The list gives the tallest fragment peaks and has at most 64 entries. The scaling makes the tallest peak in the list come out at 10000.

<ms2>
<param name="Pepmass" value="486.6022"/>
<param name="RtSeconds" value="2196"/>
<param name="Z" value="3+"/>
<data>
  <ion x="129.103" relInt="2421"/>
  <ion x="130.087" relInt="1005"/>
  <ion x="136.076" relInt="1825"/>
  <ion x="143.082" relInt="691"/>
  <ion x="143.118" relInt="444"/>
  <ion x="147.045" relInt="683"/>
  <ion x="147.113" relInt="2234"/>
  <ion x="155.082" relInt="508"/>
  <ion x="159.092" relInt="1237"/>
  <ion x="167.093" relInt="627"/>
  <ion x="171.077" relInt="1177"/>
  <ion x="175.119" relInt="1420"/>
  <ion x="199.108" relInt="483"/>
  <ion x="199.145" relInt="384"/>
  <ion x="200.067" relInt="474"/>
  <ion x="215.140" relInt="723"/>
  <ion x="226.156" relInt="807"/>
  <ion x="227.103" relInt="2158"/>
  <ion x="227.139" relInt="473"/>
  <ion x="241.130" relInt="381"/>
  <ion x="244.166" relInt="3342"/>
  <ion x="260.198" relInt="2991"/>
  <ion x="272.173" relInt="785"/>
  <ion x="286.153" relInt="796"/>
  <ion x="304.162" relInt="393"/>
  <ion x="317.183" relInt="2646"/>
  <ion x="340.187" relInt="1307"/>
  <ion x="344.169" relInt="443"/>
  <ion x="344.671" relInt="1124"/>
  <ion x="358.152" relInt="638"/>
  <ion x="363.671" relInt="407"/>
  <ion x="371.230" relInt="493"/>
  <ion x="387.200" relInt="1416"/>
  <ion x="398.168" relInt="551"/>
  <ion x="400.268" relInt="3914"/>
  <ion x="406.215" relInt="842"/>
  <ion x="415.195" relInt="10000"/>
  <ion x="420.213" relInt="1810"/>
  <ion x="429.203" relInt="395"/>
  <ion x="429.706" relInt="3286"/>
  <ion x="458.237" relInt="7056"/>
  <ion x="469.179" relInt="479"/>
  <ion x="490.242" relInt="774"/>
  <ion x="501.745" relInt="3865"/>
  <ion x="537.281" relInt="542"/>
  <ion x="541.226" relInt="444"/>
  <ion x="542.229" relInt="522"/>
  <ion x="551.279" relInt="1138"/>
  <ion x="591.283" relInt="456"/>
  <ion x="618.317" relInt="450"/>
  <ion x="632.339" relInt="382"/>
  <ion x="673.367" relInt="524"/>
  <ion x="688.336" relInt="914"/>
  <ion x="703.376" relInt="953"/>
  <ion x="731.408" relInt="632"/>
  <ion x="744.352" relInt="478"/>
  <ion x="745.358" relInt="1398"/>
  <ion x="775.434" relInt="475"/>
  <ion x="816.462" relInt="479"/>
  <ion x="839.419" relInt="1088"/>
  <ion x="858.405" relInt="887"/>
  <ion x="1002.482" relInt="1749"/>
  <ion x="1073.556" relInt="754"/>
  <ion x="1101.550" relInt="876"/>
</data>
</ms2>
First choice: HGDRYPLYVIPK
Reliability: confident, 99%
Chemical formula: C69H104N18O17
Calculated monoisotopic mass: 1456.7827 Da
Explained intensity: 29%
Bonds covered: 6 of 11
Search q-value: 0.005
Protein: 2-phosphoxylose phosphatase 1 (PXYLP1, Q8TE99)
Protein's organism: Homo sapiens
Fragment ions: y1-H2O 129.103, y1-NH3 130.087, imm Y 136.076, y1 147.113, a2 167.093, y2-H2O 226.156, y2-NH3 227.139, y2 244.166, b6²⁺ 363.671, b7²⁺ 420.213, b8²⁺ 501.745, b9²⁺ 551.279, b7 839.419, b8 1002.482, a9 1073.556, b9 1101.550

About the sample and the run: Source organism: Homo sapiens. Experimental condition: material: nucleus pulposus; treatment: ex vivo explant culture with heavy arginine and lysine in hypoxia (1% oxygen); time: 7 days; medium: arginine- and lysine-free alpha-MEM with 10% dialysed FBS, Arg6 and Lys4. Digestion enzyme: trypsin. Precursors were fragmented using HCD; instrument: Orbitrap Fusion Lumos.